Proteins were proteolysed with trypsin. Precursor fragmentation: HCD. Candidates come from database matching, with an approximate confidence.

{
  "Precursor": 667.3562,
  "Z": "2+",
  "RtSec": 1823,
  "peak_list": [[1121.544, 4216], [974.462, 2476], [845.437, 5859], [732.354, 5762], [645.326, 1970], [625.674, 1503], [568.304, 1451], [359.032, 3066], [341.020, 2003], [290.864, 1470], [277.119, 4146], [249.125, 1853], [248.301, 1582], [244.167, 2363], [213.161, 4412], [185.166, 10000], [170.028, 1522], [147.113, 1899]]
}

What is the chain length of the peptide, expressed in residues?
Residues: 12.

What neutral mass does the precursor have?
1332.698 Da, calculated as (m/z − 1.00728) × 2.

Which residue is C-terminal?
It is lysine (K).

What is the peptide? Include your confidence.
LVFELSASDQPK (high, 99%)

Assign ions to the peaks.
147.11 is y1, 185.17 is a2, 213.16 is b2, 244.17 is y2, 249.13 is internal FE-CO, 277.12 is internal FE, 645.33 is y6, 732.35 is y7, 845.44 is y8, 1121.54 is y10

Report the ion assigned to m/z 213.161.
Ion: b2. m/z: 213.161. Corresponds to the first 2 residues (LV), charge 1+.